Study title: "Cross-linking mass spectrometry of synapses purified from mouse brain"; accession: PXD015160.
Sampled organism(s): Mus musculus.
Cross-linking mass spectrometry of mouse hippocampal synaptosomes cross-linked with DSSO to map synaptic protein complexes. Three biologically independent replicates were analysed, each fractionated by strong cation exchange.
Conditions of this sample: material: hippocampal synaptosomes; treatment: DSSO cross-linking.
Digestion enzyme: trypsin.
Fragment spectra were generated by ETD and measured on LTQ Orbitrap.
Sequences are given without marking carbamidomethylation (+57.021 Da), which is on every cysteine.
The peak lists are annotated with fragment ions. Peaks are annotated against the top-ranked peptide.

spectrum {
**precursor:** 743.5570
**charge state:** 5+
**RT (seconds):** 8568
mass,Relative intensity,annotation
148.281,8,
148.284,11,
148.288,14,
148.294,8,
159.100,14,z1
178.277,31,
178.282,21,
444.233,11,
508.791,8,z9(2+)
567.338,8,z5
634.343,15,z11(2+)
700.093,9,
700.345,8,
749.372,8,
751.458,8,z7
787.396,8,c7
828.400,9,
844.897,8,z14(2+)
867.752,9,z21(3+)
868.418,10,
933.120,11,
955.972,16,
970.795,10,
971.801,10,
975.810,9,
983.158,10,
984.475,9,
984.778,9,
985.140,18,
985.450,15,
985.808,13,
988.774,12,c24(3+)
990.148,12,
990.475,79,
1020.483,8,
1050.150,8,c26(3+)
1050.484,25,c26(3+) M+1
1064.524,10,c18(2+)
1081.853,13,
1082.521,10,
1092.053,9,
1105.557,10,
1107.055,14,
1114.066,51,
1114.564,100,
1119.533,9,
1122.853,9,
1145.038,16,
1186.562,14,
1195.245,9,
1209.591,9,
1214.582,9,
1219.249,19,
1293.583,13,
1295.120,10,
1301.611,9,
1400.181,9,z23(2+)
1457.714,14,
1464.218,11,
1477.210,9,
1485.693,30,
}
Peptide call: DNIQGLEETPSWEHILFTCCHNQHLALPPTR, fairly high, 90%
Cleavages seen: 10 of 30 | Species: Mus musculus | Neutral mass: 3712.749 Da | Residues whose order the peaks leave open: D1-E7, T9-P10, S11-F17, H21-N22, Q23-H24, L25-A26, L27-T30